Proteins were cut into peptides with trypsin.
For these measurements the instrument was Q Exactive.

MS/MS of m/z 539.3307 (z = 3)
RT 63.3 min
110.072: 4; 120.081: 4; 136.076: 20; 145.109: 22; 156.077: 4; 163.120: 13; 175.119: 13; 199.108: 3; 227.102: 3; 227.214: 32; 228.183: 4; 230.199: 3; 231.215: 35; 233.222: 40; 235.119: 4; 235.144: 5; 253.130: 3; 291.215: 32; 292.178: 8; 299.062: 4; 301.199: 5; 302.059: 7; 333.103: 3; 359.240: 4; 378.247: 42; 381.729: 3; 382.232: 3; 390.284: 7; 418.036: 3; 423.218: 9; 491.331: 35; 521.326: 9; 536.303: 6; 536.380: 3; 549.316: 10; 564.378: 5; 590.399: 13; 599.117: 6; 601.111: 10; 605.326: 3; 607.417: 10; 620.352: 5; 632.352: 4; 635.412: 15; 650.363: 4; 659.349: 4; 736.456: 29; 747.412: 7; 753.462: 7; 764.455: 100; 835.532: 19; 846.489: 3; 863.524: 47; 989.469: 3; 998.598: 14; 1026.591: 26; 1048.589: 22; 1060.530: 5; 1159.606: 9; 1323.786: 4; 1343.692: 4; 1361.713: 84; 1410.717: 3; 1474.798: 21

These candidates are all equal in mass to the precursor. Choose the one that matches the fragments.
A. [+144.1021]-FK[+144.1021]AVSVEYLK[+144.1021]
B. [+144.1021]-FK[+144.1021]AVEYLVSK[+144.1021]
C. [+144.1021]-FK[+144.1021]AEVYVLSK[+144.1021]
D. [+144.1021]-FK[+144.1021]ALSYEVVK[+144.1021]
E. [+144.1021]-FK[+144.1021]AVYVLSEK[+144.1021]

C: [+144.1021]-FK[+144.1021]AEVYVLSK[+144.1021].

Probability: 99%
Assigned peaks:
b4+ 764.46
b5+ 863.52
y2+ 378.25
y3+ 491.33
y1+ 291.22
a4+ 736.46
b6+ 1026.59
cleaved tag 145.11
immonium Y 136.08
a5+ 835.53
b3+ 635.41
a6+ 998.60
y4+ 590.40
a3+ 607.42
b1+ 292.18
y5+ 753.46
b2+ 564.38
immonium F 120.08
a2+ 536.38
b5-NH3+ 846.49